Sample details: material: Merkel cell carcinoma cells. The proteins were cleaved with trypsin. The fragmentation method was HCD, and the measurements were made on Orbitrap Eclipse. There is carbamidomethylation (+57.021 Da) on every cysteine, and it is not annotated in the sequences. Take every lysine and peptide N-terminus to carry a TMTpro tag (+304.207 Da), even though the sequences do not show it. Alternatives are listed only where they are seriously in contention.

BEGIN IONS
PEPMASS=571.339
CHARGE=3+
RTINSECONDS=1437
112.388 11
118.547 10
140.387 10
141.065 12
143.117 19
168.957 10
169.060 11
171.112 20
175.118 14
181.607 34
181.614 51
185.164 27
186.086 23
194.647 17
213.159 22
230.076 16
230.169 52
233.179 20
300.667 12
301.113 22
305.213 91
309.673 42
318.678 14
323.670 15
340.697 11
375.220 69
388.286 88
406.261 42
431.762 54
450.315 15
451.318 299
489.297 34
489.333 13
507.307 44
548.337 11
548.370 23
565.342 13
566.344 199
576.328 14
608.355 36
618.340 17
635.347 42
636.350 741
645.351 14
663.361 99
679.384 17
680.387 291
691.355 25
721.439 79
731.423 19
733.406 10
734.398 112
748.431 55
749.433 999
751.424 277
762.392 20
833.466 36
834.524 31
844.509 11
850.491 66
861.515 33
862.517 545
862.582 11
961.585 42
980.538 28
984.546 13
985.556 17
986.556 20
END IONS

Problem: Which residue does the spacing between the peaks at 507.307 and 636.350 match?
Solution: Gap of 129.043 observed, consistent with residue mass 129.043 for glutamate (E).

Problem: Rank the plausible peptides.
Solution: TTEILVANDK (secure, 99%)

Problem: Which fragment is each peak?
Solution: b4 749.433; b3 636.350; b5 862.517; y1 451.318; y3 680.387; y4 751.424; y2 566.344; y4-NH3 734.398; y3-NH3 663.361; intact tag 305.213; a4 721.439; y5 850.491; b2 507.307; b1 406.261; b6 961.585; y5-NH3 833.466; a3 608.355; b2-H2O 489.297; a5 834.524; int(LV-CO) 185.164; int(AN) 186.086; int(LV) 213.159; int(AND) 301.113; int(VA) 171.112; int(VA-CO) 143.117; b4-H2O 731.423; b3-H2O 618.340; int(ND) 230.076; b5-H2O 844.509; y2-H2O 548.337; y3++ 340.697; y4-H2O 733.406